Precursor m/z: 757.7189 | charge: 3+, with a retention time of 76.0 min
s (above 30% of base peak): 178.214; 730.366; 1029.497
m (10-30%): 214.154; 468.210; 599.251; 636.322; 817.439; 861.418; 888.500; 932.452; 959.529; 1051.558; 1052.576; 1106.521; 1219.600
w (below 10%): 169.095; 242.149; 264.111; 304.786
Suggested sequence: QIQDMLGLTK[GG]PAMPMQQAR
Estimated confidence: 0.90
PTMs: a diglycine remnant of ubiquitin on K10
Chemical formula: C95H163N29O29S3
Calculated monoisotopic mass: 2270.1334 Da
Bonds covered: 6 of 18
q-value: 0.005
Source protein: Protein transport protein Sec23B (SEC23B, Q15437)
Neutral mass: 2270.135 Da
Peak annotations:
214.154	a_2+
242.149	b_2+
468.210	b_4-NH3+
599.251	b_5-NH3+
636.322	y_10++
730.366	y_6+
861.418	y_7+
932.452	y_8+
1029.497	y_9+

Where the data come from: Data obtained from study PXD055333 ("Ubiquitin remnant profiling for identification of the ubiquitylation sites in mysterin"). The sample originates from Homo sapiens. Peptides were produced with trypsin as the protease. These are HCD spectra acquired on Orbitrap Fusion Lumos.